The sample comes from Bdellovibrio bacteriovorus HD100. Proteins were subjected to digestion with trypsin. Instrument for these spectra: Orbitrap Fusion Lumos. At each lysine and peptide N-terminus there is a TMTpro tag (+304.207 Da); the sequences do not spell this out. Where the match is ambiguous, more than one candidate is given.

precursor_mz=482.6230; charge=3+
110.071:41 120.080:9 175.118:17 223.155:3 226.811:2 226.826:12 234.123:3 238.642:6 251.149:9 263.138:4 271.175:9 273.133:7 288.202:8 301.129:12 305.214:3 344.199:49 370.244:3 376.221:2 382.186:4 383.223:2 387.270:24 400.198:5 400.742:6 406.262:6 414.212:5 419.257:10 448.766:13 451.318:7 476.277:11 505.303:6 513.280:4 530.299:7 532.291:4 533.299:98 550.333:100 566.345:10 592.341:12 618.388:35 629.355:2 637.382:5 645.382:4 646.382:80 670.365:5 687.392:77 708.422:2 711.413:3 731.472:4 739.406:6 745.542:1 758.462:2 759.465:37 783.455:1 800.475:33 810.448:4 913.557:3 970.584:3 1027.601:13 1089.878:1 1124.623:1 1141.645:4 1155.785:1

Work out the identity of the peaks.
y1 +R at 175.118 | y2 +L at 288.202 | y3 +V at 387.270 | y4 +Y at 550.333 | y5 +H at 687.392 | y5 2+ at 344.199 | y6 +L at 800.475 | y6 2+ at 400.742 | y7 +I at 913.557 | y8 +G at 970.584 | y9 +G at 1027.601 | b1 +N at 419.257 | b2 +G at 476.277 | b3 +G at 533.299 | b4 +I at 646.382 | b5 +L at 759.465 | b6 2+ +H at 448.766 | b7 2+ +Y at 530.299 | y2-NH3 at 271.175 | y3-NH3 at 370.244 | y5-NH3 at 670.365 | y6-NH3 at 783.455 | b4-NH3 at 629.355 | a3 at 505.303 | a4 at 618.388 | a5 at 731.472 | internal LH-CO at 223.155 | internal LH at 251.149 | internal YV at 263.138 | internal HY-CO at 273.133 | internal HY at 301.129 | internal YVL at 376.221 | internal HYV at 400.198 | internal LHY at 414.212 | internal LHYV at 513.280 | imm H at 110.071 | whole tag at 305.214

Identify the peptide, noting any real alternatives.
NGGILHYVLR (99%)